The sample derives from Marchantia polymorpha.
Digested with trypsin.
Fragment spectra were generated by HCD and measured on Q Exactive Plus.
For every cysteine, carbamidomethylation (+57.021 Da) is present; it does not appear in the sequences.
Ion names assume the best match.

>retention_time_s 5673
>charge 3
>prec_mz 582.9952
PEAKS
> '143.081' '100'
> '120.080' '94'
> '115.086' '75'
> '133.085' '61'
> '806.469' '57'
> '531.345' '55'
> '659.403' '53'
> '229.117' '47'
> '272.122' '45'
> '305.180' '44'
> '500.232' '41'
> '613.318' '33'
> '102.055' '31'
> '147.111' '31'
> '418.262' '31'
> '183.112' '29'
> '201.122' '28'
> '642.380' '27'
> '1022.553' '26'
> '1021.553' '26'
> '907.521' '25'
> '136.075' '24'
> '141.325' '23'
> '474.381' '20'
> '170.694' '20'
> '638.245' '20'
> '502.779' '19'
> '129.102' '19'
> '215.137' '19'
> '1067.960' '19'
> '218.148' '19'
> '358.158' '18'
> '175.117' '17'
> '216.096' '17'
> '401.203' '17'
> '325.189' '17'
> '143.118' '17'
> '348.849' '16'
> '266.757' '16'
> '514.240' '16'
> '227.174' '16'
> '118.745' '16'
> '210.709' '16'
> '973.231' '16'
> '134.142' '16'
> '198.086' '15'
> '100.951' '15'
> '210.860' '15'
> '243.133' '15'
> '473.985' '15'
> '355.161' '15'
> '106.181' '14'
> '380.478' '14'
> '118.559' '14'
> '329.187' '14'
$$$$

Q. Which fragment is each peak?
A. [(147.111, "y1"), (218.148, "y2"), (305.180, "y3"), (418.262, "y4"), (531.345, "y5"), (659.403, "y6"), (806.469, "y7"), (907.521, "y8"), (1021.553, "y9"), (143.081, "b2"), (272.122, "b3"), (500.232, "b5"), (613.318, "b6"), (129.102, "y1-H2O"), (201.122, "y2-NH3"), (642.380, "y6-NH3"), (115.086, "a2"), (198.086, "internal-NT-H2O"), (215.137, "internal-EI-CO"), (216.096, "internal-NT"), (227.174, "internal-IL"), (229.117, "internal-EV"), (243.133, "internal-EI"), (358.158, "internal-EVE"), (102.055, "imm. E"), (120.080, "imm. F"), (1022.553, "y9 isotope")]

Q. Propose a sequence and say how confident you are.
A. AAEVEILNTFQLLSAK (confidence 99%)

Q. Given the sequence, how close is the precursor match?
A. By calculation the m/z is 582.9927, which means an error of +4.2 ppm.

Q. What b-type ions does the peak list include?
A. b2, b3, b5 and b6.

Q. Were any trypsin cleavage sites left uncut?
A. None present.